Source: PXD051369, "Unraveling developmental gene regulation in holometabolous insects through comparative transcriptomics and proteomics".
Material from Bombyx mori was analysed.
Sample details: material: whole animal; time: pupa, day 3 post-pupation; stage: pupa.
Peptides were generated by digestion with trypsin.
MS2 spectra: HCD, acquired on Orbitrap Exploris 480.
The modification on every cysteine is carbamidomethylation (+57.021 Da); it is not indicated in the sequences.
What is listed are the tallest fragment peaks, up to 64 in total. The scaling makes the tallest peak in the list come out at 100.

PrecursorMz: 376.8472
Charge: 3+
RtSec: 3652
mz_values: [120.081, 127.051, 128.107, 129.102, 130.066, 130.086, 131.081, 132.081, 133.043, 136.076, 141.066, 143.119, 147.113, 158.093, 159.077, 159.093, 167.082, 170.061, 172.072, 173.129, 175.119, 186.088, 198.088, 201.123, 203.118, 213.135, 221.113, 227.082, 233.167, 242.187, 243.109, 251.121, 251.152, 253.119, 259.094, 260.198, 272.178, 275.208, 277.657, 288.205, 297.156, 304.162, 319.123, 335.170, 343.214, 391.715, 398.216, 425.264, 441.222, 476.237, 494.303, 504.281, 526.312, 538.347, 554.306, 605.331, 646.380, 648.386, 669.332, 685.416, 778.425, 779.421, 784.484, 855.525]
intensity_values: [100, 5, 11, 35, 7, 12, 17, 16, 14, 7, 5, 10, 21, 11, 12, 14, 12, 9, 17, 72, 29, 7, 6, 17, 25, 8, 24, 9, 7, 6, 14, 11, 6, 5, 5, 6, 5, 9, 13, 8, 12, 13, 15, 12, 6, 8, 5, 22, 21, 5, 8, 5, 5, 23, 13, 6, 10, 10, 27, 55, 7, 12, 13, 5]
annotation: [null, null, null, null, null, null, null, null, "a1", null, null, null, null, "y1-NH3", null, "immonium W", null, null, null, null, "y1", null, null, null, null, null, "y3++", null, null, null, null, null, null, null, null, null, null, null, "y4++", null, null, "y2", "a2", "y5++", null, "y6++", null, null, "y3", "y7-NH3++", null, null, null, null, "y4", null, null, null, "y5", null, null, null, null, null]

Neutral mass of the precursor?
1127.520 Da [(m/z − 1.00728) × 3].

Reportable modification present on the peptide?
No.

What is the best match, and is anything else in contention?
CWIDLHER (prob. 99%)
Another precursor seems to contribute: TGNAVFLHIR (3+), giving b2 at 159.08; y2 at 288.21; y3 at 425.26; y4 at 538.35; y5 at 685.42; y6 at 784.48; y7 at 855.53